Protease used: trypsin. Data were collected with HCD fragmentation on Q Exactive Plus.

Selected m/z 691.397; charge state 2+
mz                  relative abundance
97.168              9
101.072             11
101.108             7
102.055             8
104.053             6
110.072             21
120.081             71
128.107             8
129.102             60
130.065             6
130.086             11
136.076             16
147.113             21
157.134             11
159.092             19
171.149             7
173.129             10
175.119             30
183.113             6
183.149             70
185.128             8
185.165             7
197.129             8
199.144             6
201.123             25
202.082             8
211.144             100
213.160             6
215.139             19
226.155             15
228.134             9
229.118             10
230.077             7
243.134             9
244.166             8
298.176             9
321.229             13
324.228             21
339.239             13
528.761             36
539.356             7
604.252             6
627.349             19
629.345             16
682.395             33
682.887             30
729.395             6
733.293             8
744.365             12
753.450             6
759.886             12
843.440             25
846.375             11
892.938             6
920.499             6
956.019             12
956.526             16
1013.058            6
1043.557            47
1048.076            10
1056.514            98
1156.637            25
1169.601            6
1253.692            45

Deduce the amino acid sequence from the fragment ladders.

The precursor m/z of 691.397 at charge 2+ translates to a neutral mass of 1380.779 Da.

Start at 19.018 (water plus a proton) and follow the y series from the C-terminus:
y1 175.119: +156.101 = R
y ion 629.345: +454.226 = unidentified residues
y ion 744.365: +115.020 = D
y ion 843.440: +99.075 = V
y ion 956.526: +113.086 = L/I
y ion 1043.557: +87.031 = S
y ion 1156.637: +113.080 = L/I
y ion 1253.692: +97.055 = P
MH+ - last y ion: 128.09 = K

Starting from a proton (1.007), the b series reads from the N-terminus:
b2 226.155: +225.148 = a gap that fits K + P (order open)
b3 339.239: +113.084 = L/I
b5 539.356: +200.117 = a gap that fits L/I + S, or T + V (order open)
b7 753.450: +214.094 = a gap that fits D + V (order open)

So far the sequence reads KPLSLVD[gap 454.226]R, with masses in place of the unread parts. Leu and Ile weigh the same, so both are written L.

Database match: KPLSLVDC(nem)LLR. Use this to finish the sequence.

Gap 454.226 -> C(nem)LL (454.225)
Calculated mass 1380.780 Da; observed 1380.779 Da.

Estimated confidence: 99%
Fragment ions:
101.108	a1
175.119	y1
226.155	b2
298.176	internal-PLS
321.229	b3-H2O
339.239	b3
539.356	b5
627.349	y10++
629.345	y4
682.395	precursor-H2O++
682.887	precursor-NH3++
744.365	y5
753.450	b7
843.440	y6
956.526	y7
1043.557	y8
1156.637	y9
1253.692	y10